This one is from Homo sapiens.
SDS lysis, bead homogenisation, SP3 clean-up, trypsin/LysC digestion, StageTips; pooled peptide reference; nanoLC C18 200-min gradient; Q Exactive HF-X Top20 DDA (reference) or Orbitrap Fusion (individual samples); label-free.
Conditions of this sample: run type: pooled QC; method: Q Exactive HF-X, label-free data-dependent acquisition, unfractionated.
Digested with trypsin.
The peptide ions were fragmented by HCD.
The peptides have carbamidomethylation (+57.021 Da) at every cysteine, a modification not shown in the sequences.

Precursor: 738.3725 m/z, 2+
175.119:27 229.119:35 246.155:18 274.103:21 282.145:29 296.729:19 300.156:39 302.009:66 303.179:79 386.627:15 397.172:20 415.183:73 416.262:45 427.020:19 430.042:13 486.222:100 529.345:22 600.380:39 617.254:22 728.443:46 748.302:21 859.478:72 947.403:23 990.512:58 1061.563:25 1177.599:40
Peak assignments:
y1 175.119
y2 246.155
y3 303.179
y4 416.262
y5 529.345
y6 600.380
y7 728.443
y8 859.478
y9 990.512
y10 1061.563
b2 229.119
b3 300.156
b4 415.183
b5 486.222
b6 617.254
b7 748.302
b9 947.403
b3-H2O 282.145
b4-H2O 397.172
internal-SAD 274.103
Ranking: {"[Formyl]-ISADAMMQALLGAR": "85%"}
Formula: C61H106N18O20S2 | Monoisotopic mass: 1474.7272 Da | Error: +2.2 ppm | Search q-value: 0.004 | Species: Homo sapiens | Order not shown by the fragments: I1-S2